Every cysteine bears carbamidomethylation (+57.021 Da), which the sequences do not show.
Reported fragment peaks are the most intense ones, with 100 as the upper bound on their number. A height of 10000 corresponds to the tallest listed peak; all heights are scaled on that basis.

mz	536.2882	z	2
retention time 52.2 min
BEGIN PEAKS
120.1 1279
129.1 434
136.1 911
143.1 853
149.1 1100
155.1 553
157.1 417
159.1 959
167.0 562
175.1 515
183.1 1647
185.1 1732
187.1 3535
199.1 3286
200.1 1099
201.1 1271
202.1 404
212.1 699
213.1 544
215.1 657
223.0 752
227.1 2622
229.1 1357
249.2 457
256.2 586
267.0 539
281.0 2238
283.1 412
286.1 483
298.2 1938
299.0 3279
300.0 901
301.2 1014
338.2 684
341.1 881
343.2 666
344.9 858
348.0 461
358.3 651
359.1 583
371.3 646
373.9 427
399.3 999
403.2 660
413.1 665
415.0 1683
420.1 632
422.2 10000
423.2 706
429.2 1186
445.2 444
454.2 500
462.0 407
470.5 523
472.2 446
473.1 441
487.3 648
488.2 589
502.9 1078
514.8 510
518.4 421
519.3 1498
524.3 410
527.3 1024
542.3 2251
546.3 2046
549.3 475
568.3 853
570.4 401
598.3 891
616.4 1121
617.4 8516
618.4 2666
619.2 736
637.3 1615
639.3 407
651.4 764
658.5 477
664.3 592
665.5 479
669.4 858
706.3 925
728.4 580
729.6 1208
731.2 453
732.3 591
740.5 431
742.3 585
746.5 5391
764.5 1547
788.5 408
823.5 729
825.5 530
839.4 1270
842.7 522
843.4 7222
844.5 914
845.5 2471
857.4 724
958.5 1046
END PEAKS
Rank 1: IDPEAFITR(+10) (firm)
Elemental formula: C42[13C]6H76N8[15N]4O15
Error: -1.6 ppm
Explained intensity: 40%
Cleavages seen: 8 of 8
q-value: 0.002
From protein: Stalled ribosome sensor GCN1 (GCN1, Q92616)
Residues: 696-704
Organism: Homo sapiens
Precursor neutral mass: 1070.562 Da
Peaks accounted for: Imm-F (120.1); y1 (185.1); a2 (201.1); b2 (229.1); y2 (286.1); a3 (298.2); y3 (399.3); y7²⁺ (422.2); precursor-H2O²⁺ (527.3); y4 (546.3); y5 (617.4); y5 13C (618.4); y6-H2O (728.4); y6 (746.5); y7-H2O (825.5); y7 (843.4); y7 13C (844.5); y8 (958.5)

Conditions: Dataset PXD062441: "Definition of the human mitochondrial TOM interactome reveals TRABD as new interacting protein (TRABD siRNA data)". Sample origin: Homo sapiens. Recorded for this sample: strain: HEK293 Flp-In T-REx; material: whole cell lysate; medium: SILAC DMEM high glucose with 10% dialyzed FBS; time: 72 h after siRNA transfection; silac mix: TRABD siRNA versus non-targeting siRNA. Digestion: trypsin. Tandem mass spectra were obtained on Orbitrap Ascend by means of HCD fragmentation. The fragment scans are low resolution (about ±0.5 m/z).